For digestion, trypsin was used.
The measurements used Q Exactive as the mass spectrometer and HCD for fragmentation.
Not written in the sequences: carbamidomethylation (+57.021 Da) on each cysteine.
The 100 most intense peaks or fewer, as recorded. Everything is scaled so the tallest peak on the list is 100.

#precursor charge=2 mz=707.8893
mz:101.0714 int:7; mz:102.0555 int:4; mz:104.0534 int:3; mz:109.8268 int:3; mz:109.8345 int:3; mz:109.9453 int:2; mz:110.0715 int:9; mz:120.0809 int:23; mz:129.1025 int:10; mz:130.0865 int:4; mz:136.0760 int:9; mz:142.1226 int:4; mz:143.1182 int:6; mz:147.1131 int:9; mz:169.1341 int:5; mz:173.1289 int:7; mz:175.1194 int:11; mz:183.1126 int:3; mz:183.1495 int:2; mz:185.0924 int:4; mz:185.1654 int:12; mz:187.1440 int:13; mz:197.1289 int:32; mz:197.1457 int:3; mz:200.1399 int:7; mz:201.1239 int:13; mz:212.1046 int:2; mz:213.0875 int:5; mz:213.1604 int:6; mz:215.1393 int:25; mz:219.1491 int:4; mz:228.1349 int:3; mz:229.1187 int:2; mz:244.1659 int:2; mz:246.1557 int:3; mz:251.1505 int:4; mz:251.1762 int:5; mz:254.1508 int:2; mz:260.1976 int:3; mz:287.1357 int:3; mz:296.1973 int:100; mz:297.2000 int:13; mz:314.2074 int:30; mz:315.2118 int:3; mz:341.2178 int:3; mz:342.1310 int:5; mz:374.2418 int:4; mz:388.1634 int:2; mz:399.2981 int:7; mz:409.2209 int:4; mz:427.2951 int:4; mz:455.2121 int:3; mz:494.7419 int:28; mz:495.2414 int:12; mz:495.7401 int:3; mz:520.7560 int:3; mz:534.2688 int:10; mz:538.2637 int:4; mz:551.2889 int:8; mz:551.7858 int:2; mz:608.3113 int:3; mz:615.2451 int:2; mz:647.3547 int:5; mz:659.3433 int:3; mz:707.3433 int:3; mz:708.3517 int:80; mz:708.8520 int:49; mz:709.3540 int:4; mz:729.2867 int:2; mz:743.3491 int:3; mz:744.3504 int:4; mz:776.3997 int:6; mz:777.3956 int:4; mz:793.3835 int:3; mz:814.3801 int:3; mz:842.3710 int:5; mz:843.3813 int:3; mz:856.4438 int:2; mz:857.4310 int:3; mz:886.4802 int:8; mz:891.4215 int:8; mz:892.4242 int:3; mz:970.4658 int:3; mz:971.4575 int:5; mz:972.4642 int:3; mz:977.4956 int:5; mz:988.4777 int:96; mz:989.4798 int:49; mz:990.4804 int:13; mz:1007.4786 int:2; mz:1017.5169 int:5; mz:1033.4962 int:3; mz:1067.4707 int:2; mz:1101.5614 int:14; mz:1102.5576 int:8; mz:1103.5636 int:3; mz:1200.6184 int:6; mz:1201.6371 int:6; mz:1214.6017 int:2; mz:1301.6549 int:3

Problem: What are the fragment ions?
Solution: 147.1131 [y1 +K]; 260.1976 [y2 +L]; 374.2418 [y3 +N]; 534.2688 [y4 +C]; 647.3547 [y5 +L]; 776.3997 [y6 +E]; 891.4215 [y7 +D]; 988.4777 [y8 +P]; 494.7419 [y8 2+]; 1101.5614 [y9 +L]; 551.2889 [y9 2+]; 1200.6184 [y10 +V]; 215.1393 [b2 +LT]; 314.2074 [b3 +V]; 427.2951 [b4 +L]; 129.1025 [y1-H2O]; 130.0865 [y1-NH3]; 970.4658 [y8-H2O]; 971.4575 [y8-NH3]; 197.1289 [b2-H2O]; 296.1973 [b3-H2O]; 187.1440 [a2]; 399.2981 [a4]; 173.1289 [int TV-CO]; 183.1126 [int TV-H2O]; 185.0924 [int PD-CO]; 185.1654 [int VL-CO]; 200.1399 [int NL-CO]; 201.1239 [int TV]; 213.0875 [int PD]; 213.1604 [int VL]; 228.1349 [int NL]; 342.1310 [int PDE]; 388.1634 [int LCN]; 455.2121 [int LPDE]; 615.2451 [int PDELC]; 729.2867 [int PDELCN]; 102.0555 [E immonium]; 297.2000 [b3-H2O isotope]; 315.2118 [b3 isotope]; 495.2414 [y8 2+ isotope]; 495.7401 [y8 2+ 2nd isotope]; 551.7858 [y9 2+ isotope]; 892.4242 [y7 isotope]; 972.4642 [y8-NH3 isotope]; 989.4798 [y8 isotope]; 990.4804 [y8 2nd isotope]; 1102.5576 [y9 isotope]; 1103.5636 [y9 2nd isotope]

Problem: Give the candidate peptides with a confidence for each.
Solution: LTVLPDELCNLK
How sure: near certain, 99%
Next best: none found

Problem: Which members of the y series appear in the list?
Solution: y1, y2, y3, y4, y5, y6, y7, y8, y9 and y10.